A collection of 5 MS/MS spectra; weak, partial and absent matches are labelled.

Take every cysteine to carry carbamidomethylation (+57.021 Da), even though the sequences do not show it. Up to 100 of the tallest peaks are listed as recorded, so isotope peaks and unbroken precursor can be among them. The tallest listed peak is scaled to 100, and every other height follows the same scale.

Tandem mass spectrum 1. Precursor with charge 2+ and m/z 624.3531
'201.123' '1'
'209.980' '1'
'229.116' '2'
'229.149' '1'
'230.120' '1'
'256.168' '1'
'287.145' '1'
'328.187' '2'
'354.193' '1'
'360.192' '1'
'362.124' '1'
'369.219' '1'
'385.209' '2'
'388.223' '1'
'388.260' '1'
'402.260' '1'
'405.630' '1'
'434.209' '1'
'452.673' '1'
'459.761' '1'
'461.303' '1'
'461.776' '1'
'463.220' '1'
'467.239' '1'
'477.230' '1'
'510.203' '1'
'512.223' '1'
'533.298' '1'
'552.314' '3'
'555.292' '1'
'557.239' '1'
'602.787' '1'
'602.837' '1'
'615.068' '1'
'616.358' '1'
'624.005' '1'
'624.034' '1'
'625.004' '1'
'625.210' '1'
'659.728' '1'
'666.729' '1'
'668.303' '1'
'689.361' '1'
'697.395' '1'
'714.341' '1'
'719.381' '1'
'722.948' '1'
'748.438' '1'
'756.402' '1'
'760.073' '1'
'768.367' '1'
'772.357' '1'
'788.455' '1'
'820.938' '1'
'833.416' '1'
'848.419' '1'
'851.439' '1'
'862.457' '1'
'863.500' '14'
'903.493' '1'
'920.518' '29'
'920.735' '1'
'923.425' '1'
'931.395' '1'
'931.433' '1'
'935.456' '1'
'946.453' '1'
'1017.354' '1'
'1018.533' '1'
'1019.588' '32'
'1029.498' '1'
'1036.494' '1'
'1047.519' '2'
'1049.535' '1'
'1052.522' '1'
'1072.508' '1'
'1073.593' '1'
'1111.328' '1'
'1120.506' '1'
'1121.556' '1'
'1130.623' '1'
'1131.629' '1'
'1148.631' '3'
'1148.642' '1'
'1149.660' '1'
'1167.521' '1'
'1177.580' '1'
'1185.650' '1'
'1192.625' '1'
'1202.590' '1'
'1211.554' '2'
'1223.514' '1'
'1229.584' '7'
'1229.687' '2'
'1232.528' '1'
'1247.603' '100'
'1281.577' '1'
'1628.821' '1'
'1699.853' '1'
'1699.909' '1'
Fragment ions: 552.314 -> y4; 863.500 -> y6; 920.518 -> y7; 1019.588 -> y8; 1148.631 -> y9; 229.116 -> b2; 328.187 -> b3; 385.209 -> b4; 1073.593 -> b9; 748.438 -> y5-H2O; 903.493 -> y7-NH3; 1130.623 -> y9-H2O; 201.123 -> a2; 230.120 -> b2 13C
Assignment: VEVGPK(hib)TYIR, highly likely, 90%
Calculated monoisotopic mass: 1246.6921 Da; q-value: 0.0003; Taxon: Mus musculus; Residues the ladder does not order: P5-K6, T7-I9

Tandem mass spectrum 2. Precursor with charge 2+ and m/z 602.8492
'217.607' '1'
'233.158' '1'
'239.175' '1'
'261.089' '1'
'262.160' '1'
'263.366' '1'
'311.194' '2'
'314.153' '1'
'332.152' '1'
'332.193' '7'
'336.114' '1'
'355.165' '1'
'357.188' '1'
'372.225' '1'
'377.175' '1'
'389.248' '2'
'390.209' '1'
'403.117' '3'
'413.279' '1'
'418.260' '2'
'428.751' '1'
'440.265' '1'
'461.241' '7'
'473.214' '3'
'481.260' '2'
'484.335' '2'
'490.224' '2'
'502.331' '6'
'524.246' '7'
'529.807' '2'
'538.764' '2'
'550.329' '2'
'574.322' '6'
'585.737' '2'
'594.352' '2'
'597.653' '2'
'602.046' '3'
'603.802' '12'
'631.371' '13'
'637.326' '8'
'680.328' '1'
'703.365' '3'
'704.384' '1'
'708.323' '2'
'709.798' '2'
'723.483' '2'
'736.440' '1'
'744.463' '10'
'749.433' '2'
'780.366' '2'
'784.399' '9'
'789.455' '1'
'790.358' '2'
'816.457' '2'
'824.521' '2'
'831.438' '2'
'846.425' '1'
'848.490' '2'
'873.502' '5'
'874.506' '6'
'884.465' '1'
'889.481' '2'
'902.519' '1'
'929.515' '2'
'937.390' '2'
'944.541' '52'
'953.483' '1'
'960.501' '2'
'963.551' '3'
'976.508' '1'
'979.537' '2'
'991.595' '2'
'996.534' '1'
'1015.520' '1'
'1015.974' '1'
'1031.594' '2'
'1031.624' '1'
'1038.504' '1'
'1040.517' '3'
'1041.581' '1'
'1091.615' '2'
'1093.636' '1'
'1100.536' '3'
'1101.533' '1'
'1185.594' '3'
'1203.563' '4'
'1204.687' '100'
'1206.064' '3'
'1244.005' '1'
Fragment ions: 389.248 -> y2; 502.331 -> y3; 631.371 -> y4; 744.463 -> y5; 873.502 -> y6; 944.541 -> y7; 1091.615 -> y8; 332.193 -> b3; 461.241 -> b4; 574.322 -> b5; 703.365 -> b6; 816.457 -> b7; 372.225 -> y2-NH3; 1204.687 -> precursor
Assignment: LFAELEIK(hib)R, highly likely, 90%
Calculated monoisotopic mass: 1203.6863 Da; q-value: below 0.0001; Taxon: Mus musculus; Residues the ladder does not order: K8-R9

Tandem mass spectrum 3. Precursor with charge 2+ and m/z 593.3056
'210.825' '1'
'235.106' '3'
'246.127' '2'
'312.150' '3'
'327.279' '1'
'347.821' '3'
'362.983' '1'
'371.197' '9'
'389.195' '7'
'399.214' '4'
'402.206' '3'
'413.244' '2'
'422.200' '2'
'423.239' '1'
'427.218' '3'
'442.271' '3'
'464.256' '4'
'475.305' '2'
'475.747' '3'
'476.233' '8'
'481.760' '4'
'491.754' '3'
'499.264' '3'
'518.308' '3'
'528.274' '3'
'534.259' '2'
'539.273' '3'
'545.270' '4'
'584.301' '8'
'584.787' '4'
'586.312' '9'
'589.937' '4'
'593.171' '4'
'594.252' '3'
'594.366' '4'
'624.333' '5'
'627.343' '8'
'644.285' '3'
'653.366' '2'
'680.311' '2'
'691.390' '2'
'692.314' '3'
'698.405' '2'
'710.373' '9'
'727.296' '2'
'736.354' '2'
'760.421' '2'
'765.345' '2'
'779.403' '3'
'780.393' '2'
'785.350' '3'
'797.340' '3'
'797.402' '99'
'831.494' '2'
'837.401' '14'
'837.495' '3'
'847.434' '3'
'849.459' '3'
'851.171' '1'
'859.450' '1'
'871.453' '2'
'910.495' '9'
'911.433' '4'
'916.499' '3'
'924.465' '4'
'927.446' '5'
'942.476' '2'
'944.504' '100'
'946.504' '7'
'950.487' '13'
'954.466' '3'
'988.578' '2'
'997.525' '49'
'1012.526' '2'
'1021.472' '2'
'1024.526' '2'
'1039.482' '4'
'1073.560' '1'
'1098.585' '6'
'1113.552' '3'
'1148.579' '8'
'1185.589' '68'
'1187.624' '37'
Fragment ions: 710.373 -> y5; 797.402 -> y6; 910.495 -> y7; 997.525 -> y8; 499.264 -> y8++; 1098.585 -> y9; 476.233 -> b5; 924.465 -> b8; 1039.482 -> b9; 779.403 -> y6-H2O; 780.393 -> y6-NH3; 371.197 -> b4-H2O; 692.314 -> b7-H2O; 1021.472 -> b9-H2O; 584.301 -> precursor-H2O++; 584.787 -> precursor-NH3++
Assignment: STSISSFK(hib)DK, more likely than not, 75%; STSISSFKDK(hib), less likely, 15%
The peaks do not settle the modification site.
Taxon: Mus musculus

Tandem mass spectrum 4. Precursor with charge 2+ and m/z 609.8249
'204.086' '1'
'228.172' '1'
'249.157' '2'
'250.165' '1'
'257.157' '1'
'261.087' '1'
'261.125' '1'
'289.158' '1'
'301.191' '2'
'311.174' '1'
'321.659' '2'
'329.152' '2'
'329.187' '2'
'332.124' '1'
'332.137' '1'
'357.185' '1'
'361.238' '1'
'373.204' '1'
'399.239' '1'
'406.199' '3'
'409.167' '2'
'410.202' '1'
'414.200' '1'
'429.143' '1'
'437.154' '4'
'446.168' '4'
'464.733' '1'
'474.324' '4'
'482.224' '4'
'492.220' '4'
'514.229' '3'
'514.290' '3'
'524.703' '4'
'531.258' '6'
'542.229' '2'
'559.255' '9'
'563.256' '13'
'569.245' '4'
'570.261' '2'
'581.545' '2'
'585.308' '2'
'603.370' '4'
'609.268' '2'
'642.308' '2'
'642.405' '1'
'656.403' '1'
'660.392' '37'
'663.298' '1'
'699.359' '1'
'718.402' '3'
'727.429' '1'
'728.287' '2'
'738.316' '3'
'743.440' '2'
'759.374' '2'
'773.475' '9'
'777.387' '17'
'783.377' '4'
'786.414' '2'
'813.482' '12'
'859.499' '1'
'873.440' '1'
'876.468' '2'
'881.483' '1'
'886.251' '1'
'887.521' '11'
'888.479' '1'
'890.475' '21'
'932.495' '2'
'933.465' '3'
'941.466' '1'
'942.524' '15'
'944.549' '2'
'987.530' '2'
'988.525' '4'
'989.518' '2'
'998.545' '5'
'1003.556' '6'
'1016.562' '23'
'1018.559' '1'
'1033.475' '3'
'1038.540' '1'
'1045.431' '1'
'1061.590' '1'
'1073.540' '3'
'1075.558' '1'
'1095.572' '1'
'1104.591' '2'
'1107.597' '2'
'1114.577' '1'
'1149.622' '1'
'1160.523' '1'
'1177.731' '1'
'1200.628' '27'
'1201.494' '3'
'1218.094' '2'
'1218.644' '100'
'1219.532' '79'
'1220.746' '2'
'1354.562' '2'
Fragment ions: 361.238 -> y2; 474.324 -> y3; 603.370 -> y4; 660.392 -> y5; 773.475 -> y6; 887.521 -> y7; 1016.562 -> y8; 332.124 -> b3; 446.168 -> b4; 559.255 -> b5; 998.545 -> y8-H2O; 429.143 -> b4-NH3; 542.229 -> b5-NH3; 728.287 -> b7-NH3; 531.258 -> a5; 1218.644 -> precursor; 414.200 -> int(ENIG)
Assignment: AMENIGELK(hib)K, more likely than not, 75%; AMENIGELKK(hib), less likely, 15%
The peaks do not settle the modification site.
Taxon: Mus musculus

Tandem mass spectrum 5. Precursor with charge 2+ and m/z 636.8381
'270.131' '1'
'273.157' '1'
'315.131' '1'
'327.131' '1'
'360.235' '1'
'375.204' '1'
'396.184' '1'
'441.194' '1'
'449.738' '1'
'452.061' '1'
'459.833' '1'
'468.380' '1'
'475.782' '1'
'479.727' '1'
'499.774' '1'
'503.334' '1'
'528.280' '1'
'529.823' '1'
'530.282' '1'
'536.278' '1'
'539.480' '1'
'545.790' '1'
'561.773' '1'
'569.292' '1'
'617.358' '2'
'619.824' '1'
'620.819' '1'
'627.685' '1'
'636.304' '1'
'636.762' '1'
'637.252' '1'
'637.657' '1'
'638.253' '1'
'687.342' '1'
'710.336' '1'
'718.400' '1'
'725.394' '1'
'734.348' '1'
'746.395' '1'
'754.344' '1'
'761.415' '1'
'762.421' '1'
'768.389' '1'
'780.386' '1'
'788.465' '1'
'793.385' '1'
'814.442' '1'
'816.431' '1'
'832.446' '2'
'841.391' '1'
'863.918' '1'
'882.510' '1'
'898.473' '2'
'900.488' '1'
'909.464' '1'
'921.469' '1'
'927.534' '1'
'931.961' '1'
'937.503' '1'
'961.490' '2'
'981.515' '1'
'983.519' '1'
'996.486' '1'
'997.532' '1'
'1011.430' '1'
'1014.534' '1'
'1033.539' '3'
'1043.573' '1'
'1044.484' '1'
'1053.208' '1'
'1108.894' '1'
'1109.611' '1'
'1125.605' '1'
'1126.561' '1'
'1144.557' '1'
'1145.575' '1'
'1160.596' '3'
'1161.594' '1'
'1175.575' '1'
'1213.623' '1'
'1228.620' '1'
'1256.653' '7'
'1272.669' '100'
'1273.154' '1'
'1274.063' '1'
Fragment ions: 761.415 -> y6; 898.473 -> y7; 449.738 -> y7++; 997.532 -> y8; 1125.605 -> y9; 375.204 -> b3; 768.389 -> b6; 1126.561 -> b9; 273.157 -> y3-H2O; 1272.669 -> precursor
Assignment: FQVHQQK(hib)GSK, less likely, 30%

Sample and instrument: Sample from Mus musculus. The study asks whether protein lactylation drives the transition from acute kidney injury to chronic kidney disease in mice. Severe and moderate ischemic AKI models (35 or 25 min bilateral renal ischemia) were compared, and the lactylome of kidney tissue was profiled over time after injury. Kidney tissue ground in liquid nitrogen and lysed in 8 M urea with deacetylase inhibitors (NAM, TSA). Proteins reduced with DTT, alkylated with iodoacetamide and digested with trypsin. Lactyl-lysine peptides enriched, analysed by LC-MS/MS on a timsTOF Pro. enzyme=trypsin. Measured on timsTOF Pro. These are deconvoluted peaks, so an ion of higher charge, the precursor included, can appear at its 1+ m/z.